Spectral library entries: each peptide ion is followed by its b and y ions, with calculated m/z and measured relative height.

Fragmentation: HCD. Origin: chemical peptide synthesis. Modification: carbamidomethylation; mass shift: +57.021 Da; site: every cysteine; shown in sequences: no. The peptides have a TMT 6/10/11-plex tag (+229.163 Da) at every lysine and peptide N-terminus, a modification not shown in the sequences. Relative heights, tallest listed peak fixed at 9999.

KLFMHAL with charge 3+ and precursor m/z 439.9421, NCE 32
132.102 / 600 "y1"
203.139 / 700 "y2"
294.218 / 200 "b1++"
340.198 / 200 "y3"
350.760 / 800 "b2++"
424.294 / 5698 "b3++"
489.814 / 9999 "b4++"
558.344 / 1100 "b5++"
593.862 / 100 "b6++"
847.581 / 100 "b3"
978.621 / 200 "b4"

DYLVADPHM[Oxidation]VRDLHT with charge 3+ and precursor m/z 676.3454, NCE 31
120.066 / 100 "y1"
257.124 / 700 "y2"
345.197 / 600 "b1"
370.208 / 600 "y3"
508.260 / 800 "b2"
512.753 / 700 "y8++"
561.280 / 5097 "y9++"
570.798 / 300 "b8++"
621.345 / 1800 "b3"
641.337 / 300 "y5"
720.413 / 1200 "b4"
740.405 / 500 "y6"
791.450 / 500 "b5"
829.414 / 600 "b12++"
885.956 / 500 "b13++"
887.440 / 600 "y7"
906.477 / 9999 "b6"

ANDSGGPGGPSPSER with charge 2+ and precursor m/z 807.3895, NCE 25
175.119 / 2300 "y1"
301.207 / 900 "b1"
415.250 / 600 "b2"
488.246 / 1100 "y4"
530.277 / 9999 "b3"
617.309 / 400 "b4"
672.331 / 700 "y6"
674.331 / 600 "b5"
729.353 / 500 "y7"
731.352 / 1500 "b6"
786.374 / 700 "y8"
883.427 / 900 "y9"
885.426 / 800 "b8"
940.448 / 400 "y10"
942.448 / 900 "b9"
997.470 / 800 "y11"
1084.502 / 8798 "y12"
1126.533 / 1500 "b11"
1199.529 / 500 "y13"
1313.572 / 1100 "y14"
1439.660 / 1600 "b14"

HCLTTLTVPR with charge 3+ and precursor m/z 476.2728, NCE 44
175.119 / 2199 "y1"
184.118 / 1500 "b1++"
264.134 / 3601 "b2++"
272.172 / 3999 "y2"
320.676 / 400 "b3++"
367.229 / 9999 "b1"
371.240 / 1100 "y3"
472.288 / 3798 "y4"
527.260 / 4599 "b2"
585.372 / 1500 "y5"
640.344 / 500 "b3"
686.420 / 1300 "y6"
741.392 / 100 "b4"
787.467 / 700 "y7"

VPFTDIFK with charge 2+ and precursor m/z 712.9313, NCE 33
329.239 / 9999 "b1"
376.276 / 1200 "y1"
426.291 / 100 "b2"
523.344 / 1500 "y2"
548.816 / 800 "y7++"
573.360 / 200 "b3"
636.428 / 1800 "y3"
674.407 / 200 "b4"
751.455 / 600 "y4"
789.434 / 1000 "b5"
852.503 / 700 "y5"
902.518 / 200 "b6"
999.571 / 300 "y6"
1049.587 / 200 "b7"
1096.624 / 7299 "y7"

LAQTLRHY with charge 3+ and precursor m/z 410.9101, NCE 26
182.081 / 9999 "y1"
238.124 / 200 "y3++"
294.666 / 400 "y4++"
319.140 / 1000 "y2"
343.254 / 3000 "b1"
345.190 / 700 "y5++"
414.291 / 5800 "b2"
444.738 / 200 "y7++"
456.795 / 7099 "b6++"
475.241 / 2800 "y3"
525.325 / 8197 "b7++"
542.350 / 3401 "b3"
588.325 / 3798 "y4"
643.398 / 1500 "b4"
689.373 / 5600 "y5"
756.482 / 400 "b5"
817.432 / 300 "y6"
888.469 / 300 "y7"
912.583 / 400 "b6"